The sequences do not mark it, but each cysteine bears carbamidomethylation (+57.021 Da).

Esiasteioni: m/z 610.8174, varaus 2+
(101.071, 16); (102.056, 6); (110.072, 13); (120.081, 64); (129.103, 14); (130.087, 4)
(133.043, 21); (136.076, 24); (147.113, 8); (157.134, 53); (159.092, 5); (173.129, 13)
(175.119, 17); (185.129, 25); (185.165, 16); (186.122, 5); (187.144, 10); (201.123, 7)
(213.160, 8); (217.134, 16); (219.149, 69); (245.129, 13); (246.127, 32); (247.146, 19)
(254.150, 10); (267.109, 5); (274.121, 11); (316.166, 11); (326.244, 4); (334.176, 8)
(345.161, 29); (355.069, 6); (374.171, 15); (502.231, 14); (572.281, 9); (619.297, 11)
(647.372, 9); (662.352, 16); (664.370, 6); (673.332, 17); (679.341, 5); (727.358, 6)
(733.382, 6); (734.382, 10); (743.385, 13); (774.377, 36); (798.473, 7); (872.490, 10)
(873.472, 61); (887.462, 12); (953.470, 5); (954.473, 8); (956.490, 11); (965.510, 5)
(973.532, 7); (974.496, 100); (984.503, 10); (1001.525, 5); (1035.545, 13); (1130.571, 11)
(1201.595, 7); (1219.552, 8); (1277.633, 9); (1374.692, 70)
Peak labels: immonium F 120.081, immonium Y 136.076, y1 175.119, a2 219.149, b2 247.146, b3-H2O 316.166, b3 334.176, y4 572.281, y5 673.332, y6 774.377, y7 887.462, y8-H2O 956.490, y8 974.496
Suggested sequence: FVSLTTAYYR [confident]
Theoretical neutral mass: 1219.6237 Da
Precursor error: -2.8 ppm
Intensity explained: 36%
Backbone bonds with an ion: 6 of 9
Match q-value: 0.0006
Protein match: Small GTP-binding protein Rab7, putative (Tb08.4A8.230, D6XLJ7)
Organism: Trypanosoma brucei
Neutral mass: 1219.620 Da

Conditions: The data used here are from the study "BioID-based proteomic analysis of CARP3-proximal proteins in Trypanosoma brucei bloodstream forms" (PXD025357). Material from Trypanosoma brucei was analysed. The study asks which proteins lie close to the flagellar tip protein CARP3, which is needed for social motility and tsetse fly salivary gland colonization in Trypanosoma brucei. Conditions of this sample: material: cells; time: bloodstream form. The peptides result from digestion with trypsin. MS instrument: Q Exactive. These are deconvoluted peaks, so an ion of higher charge, the precursor included, can appear at its 1+ m/z.